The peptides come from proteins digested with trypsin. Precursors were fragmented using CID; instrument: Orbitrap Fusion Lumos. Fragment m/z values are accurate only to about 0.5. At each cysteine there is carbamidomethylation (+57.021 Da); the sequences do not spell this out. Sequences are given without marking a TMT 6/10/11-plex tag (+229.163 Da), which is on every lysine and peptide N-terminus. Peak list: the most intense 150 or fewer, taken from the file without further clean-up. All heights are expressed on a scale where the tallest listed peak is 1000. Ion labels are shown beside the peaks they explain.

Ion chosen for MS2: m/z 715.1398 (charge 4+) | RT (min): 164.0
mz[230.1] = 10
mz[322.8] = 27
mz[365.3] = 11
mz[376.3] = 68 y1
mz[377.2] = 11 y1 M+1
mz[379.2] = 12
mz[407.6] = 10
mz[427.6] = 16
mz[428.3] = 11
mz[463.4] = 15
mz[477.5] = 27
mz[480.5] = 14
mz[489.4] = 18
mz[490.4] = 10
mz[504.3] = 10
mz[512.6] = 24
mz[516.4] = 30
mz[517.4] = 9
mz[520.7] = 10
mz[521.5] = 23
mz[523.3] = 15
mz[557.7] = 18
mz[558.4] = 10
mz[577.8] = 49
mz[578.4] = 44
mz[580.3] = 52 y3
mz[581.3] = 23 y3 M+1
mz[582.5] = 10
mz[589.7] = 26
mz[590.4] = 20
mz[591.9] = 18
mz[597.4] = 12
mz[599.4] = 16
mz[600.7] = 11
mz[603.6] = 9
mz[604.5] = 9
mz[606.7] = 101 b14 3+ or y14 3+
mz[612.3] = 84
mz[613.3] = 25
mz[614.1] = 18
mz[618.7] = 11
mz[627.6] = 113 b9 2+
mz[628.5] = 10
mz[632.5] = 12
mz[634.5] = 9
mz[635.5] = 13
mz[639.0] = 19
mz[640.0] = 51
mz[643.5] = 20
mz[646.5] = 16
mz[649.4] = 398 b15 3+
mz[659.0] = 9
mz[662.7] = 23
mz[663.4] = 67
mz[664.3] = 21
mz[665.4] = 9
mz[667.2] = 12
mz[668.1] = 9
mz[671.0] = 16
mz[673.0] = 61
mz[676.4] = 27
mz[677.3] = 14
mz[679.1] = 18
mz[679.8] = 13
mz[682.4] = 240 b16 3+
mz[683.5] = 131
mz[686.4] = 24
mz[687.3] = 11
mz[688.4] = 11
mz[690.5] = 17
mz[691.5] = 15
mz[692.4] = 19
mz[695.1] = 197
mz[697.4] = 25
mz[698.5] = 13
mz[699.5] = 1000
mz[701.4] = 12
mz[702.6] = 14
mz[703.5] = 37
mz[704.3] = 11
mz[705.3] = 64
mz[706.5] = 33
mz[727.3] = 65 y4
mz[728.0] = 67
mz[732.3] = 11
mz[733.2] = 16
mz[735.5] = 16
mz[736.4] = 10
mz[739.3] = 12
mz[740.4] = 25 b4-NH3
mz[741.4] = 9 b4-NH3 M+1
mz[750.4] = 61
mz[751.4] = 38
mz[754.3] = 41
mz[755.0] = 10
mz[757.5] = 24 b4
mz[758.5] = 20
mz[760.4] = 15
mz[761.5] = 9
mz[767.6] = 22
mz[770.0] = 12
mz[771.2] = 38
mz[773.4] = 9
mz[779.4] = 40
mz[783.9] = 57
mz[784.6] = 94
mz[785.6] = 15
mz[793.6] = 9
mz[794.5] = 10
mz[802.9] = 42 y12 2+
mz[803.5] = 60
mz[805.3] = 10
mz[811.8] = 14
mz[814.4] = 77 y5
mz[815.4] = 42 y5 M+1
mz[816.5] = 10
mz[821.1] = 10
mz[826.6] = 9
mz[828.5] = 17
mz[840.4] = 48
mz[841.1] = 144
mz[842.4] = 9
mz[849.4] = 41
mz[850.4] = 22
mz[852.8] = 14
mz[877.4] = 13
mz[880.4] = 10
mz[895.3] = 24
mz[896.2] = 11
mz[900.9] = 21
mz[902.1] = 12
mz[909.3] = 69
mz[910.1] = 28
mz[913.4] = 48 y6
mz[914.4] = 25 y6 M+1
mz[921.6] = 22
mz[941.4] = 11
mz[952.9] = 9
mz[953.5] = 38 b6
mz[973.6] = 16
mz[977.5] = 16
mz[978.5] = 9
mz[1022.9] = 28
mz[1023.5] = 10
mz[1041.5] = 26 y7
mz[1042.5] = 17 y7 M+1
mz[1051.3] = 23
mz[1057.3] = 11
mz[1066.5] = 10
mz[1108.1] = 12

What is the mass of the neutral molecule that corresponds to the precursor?
The calculation (m/z − 1.00728) × 4 returns 2856.530 Da.

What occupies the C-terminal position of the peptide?
Lysine (K)

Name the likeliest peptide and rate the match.
  REEIPVSNVAELLHQVSM[Oxidation]GM[Oxidation]K | 99%

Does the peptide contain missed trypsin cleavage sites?
After R1; 1 in total.